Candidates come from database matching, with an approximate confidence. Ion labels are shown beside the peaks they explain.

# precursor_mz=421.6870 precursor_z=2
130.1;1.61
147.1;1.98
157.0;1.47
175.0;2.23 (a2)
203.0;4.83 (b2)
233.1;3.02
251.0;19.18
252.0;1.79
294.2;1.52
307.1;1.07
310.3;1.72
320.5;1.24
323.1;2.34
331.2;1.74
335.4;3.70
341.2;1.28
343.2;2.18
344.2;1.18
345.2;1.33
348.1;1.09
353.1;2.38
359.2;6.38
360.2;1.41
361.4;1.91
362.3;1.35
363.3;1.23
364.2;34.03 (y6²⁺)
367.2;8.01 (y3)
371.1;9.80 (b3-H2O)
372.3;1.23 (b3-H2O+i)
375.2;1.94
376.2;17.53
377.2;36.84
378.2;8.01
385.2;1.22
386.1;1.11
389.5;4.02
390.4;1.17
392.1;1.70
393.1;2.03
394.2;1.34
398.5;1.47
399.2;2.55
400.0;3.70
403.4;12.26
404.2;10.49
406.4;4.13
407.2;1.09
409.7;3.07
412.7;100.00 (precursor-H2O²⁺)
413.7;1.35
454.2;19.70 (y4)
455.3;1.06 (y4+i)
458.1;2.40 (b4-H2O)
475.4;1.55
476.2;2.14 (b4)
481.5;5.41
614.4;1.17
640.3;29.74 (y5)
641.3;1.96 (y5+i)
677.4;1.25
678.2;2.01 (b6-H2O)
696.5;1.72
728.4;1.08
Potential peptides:
1. N[Deamidated]SWSGYK | 98%
Modified residues: deamidation on N1
Chemical formula: C38H51N9O13
Mass error: -1.4 ppm
Matched intensity: 53%
Bonds covered: 4 of 6
Measured neutral mass: 841.359 Da
Order not shown by the fragments: G5-K7

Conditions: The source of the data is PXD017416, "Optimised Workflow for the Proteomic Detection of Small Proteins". Sample conditions: organism: Bacillus subtilis; strain: 168 trp+; material: cells; extract: Arg-C digest; method: LTQ Orbitrap Elite, CID. The fragmentation method was CID. The fragment scans are low resolution (about ±0.5 m/z).